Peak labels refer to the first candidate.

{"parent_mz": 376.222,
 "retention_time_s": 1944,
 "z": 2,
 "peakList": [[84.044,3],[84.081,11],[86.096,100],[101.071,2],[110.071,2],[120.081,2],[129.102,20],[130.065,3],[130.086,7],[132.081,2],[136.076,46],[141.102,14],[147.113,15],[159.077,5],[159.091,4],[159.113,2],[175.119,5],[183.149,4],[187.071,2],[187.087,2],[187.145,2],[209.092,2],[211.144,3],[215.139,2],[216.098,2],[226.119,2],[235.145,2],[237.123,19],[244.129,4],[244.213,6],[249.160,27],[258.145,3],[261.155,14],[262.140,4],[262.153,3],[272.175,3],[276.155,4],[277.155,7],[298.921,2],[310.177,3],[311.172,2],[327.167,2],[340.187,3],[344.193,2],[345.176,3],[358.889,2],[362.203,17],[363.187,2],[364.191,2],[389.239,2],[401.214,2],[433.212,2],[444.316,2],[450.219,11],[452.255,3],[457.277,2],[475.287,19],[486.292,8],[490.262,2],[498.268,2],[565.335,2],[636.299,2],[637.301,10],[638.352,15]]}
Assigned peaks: 147.113 = y1 +K; 475.287 = y5; 638.352 = y6 +Y; 277.155 = b2 +IY; 364.191 = b3 +S; 129.102 = y1-H2O; 130.086 = y1-NH3; 457.277 = y5-H2O; 249.160 = a2; 258.145 = int(SGI); 84.081 = imm K-NH3; 86.096 = imm L/I; 136.076 = imm Y
Peptide call: IYSGIAK
Assignment confidence: 90%
Competing matches: none found
Mods: none
Matched intensity: 57%
Cleavages seen: 4 of 6
From protein: Uncharacterized protein (EHI_013010, C4LX72)
Taxon: Entamoeba histolytica
Observed mass: 750.429 Da

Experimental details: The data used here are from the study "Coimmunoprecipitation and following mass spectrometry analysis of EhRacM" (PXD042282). The sample under study is from Entamoeba histolytica HM-1:IMSS. Digestion protease: trypsin. Mass spectrometer used: Orbitrap Fusion Lumos.